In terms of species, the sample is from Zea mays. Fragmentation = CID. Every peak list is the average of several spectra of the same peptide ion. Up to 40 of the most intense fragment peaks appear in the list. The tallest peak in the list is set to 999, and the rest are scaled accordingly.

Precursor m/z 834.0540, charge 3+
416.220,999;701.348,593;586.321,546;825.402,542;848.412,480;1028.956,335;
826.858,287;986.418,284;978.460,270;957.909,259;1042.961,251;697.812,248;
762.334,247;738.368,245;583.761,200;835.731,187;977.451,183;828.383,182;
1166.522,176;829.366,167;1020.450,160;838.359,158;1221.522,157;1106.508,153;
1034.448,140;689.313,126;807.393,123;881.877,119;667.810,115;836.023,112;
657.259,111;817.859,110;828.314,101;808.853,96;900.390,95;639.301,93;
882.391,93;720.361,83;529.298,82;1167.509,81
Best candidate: LSHVDSVSPDELDEEFDGLPSGR
Match probability: 99%
Other possibilities: none
Formula: C106H162N28O42
Theoretical neutral mass: 2499.1401 Da
Matched intensity: 82%
Bond coverage: 12 of 22
Order not shown by the fragments: L1-S6, P9-E11, P20-R23
Fragment assignments:
416.220 → y4
529.298 → y5
586.321 → y6
701.348 → y7
848.412 → y8
977.451 → y9
1106.508 → y10
1221.522 → y11
667.810 → y12++
838.359 → y15++
881.877 → y16++
639.301 → b6
738.368 → b7
825.402 → b8
1166.522 → b11
583.761 → b11++
697.812 → b13++
762.334 → b14++
826.858 → b15++
900.390 → b16++
957.909 → b17++
986.418 → b18++
1042.961 → b19++
829.366 → y15-H2O++
720.361 → b7-H2O
807.393 → b8-H2O
817.859 → b15-H2O++
828.383 → p-NH3+++
882.391 → y16++ 13C
1167.509 → b11 13C